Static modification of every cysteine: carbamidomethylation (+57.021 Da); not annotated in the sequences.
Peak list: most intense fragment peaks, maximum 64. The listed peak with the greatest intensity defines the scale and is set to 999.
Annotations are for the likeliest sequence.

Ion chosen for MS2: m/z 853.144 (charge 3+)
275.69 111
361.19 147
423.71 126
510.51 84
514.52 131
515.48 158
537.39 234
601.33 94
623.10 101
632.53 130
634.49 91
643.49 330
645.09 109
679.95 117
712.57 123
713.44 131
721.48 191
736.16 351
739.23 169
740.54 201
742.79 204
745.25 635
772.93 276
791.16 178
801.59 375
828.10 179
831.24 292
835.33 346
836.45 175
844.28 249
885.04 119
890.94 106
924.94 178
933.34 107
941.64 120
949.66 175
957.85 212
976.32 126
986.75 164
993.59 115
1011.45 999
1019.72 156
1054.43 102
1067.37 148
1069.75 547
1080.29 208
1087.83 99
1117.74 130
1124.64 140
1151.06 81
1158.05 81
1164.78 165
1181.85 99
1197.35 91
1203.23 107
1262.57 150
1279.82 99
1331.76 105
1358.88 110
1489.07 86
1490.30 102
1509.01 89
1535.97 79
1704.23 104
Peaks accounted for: 514.52 (y4); 643.49 (y5); 1069.75 (y9); 1011.45 (y18(2+)); 1124.64 (y20(2+)); 537.39 (b4); 634.49 (b5); 949.66 (b8); 745.25 (b13(2+)); 801.59 (b14(2+)); 1164.78 (y10-H2O); 736.16 (b13-H2O(2+)); 1197.35 (b21-H2O(2+)); 721.48 (a6)
Shortlist:
1) YFILPDSLPLDTLLVDVEPK[Carbamyl]VK | more likely than not
2) YFILPDSLPLDTLLVDVEPKVK[Carbamyl] | less likely
The peaks do not settle the modification site.
Protein match: Small nuclear ribonucleoprotein Sm D1 (SNRPD1, P62314) | Position in protein: 67-88 | Observed mass: 2556.410 Da

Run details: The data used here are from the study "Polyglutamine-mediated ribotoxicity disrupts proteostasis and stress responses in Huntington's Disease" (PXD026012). The study's record names Homo sapiens and Mus musculus. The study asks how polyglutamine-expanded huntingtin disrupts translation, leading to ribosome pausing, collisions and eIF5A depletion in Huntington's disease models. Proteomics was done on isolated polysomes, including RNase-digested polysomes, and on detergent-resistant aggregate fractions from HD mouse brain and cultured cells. Experimental condition: method: CID, ion trap MS/MS peak list (MaxQuant). Protein digestion was performed with trypsin. Low-resolution MS/MS; allow 0.5 m/z on fragment masses.